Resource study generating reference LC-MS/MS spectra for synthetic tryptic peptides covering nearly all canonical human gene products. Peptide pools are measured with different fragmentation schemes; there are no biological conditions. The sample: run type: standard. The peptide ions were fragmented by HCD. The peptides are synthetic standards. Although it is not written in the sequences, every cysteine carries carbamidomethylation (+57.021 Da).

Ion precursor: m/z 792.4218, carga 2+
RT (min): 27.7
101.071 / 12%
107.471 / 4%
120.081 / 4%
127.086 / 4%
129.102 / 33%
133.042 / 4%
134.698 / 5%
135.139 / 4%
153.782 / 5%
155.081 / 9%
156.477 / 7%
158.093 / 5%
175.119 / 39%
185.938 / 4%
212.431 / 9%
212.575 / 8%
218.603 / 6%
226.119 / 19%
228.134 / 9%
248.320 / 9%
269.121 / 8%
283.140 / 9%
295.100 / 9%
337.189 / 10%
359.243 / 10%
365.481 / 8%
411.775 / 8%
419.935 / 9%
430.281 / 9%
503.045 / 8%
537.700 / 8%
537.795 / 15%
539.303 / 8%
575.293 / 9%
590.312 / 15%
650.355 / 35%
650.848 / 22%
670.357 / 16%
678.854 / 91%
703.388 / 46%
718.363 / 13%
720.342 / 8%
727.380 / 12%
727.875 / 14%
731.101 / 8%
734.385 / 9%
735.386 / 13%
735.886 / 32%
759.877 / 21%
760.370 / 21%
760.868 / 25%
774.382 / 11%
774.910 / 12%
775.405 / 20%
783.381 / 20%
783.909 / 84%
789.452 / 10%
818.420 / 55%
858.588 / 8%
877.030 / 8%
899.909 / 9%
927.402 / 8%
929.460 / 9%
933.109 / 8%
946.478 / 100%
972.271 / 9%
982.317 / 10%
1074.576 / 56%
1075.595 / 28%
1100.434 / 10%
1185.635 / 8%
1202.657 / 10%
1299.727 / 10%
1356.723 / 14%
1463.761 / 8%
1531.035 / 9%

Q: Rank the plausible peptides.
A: LNGPQKQDLCAALR - 99%

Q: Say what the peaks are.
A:
y1 +R	175.12
y3 +AL	359.24
y4 +A	430.28
y5 +C	590.31
y6 +L	703.39
y7 +D	818.42
y8 +Q	946.48
y9 +K	1074.58
y9++	537.80
y11++ +PQ	650.36
y12 +G	1356.72
y12++	678.85
y13++ +N	735.89
b2 +LN	228.13
y1-NH3	158.09
y8-NH3	929.46
parent-NH3++	783.91
int GP-CO	127.09
int GP	155.08
int PQ	226.12
int GPQ	283.14
immonium Q	101.07
immonium C(cam)	133.04

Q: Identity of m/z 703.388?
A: The m/z 703.388 peak is y6, meaning the last 6 residues (LCAALR), charge 1+.